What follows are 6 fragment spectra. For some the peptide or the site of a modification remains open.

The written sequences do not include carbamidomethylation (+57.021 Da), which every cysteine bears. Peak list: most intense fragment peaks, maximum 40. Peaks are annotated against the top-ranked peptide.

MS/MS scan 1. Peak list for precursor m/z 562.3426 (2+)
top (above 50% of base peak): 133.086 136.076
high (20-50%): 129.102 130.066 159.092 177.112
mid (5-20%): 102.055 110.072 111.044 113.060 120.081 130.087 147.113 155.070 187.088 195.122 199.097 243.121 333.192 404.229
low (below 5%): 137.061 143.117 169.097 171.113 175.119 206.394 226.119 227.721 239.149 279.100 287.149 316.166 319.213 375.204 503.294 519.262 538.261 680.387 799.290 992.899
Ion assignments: no ion series assigned
Suggested sequence: none found

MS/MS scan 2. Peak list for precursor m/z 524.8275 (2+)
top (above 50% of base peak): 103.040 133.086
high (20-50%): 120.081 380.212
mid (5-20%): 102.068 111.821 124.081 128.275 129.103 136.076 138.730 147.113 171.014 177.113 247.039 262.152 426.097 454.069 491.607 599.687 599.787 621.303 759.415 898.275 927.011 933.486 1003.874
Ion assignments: no ion series assigned
Suggested sequence: no confident match

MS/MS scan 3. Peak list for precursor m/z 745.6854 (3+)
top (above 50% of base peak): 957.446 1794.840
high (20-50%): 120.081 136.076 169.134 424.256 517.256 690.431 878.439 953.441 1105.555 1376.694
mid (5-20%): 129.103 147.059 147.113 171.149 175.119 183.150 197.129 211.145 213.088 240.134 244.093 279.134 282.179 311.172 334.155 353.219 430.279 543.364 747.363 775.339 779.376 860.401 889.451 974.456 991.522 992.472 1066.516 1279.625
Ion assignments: [(129.103, "y1-H2O+"), (136.076, "imm. Y"), (147.113, "y1+"), (953.441, "y16++")]
Suggested sequence: DLTPTPEYVGM(ox)RCGHNMIK (0.25); else RPPDSFEGAVM(ox)ASASPLEAMR (0.20); else RPPDSFEGAVMASASPLEAM(ox)R (0.05)

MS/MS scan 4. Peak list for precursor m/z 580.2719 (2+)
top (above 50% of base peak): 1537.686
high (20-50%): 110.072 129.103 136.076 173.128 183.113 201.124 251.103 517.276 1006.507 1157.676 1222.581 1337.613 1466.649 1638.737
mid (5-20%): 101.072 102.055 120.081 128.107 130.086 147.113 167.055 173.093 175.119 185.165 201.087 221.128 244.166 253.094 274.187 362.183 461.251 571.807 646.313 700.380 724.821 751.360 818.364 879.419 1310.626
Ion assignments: no ion series assigned
Suggested sequence: unassigned

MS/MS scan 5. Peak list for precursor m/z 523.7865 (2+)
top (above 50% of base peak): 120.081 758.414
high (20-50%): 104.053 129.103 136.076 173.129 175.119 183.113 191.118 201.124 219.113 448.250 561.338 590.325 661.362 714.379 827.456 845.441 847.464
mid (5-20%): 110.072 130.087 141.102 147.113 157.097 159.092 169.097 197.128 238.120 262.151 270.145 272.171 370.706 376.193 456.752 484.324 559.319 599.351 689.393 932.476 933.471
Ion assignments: no ion series assigned
Suggested sequence: unassigned

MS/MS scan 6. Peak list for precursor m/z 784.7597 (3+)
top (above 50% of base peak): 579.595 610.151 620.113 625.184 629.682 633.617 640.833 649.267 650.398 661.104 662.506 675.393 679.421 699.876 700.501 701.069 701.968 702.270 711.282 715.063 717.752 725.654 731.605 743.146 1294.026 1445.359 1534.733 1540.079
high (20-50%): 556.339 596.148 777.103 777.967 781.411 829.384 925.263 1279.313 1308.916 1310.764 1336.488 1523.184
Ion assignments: no ion series assigned
Suggested sequence: none found

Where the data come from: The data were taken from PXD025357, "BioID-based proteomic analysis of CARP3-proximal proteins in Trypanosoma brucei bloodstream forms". Sample organism: Trypanosoma brucei. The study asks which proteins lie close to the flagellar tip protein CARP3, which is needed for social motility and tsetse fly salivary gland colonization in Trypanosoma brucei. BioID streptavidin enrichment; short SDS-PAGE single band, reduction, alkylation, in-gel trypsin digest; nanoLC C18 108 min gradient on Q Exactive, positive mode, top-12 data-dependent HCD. For digestion, trypsin was used. Acquired on Q Exactive. These are deconvoluted peaks, so an ion of higher charge, the precursor included, can appear at its 1+ m/z.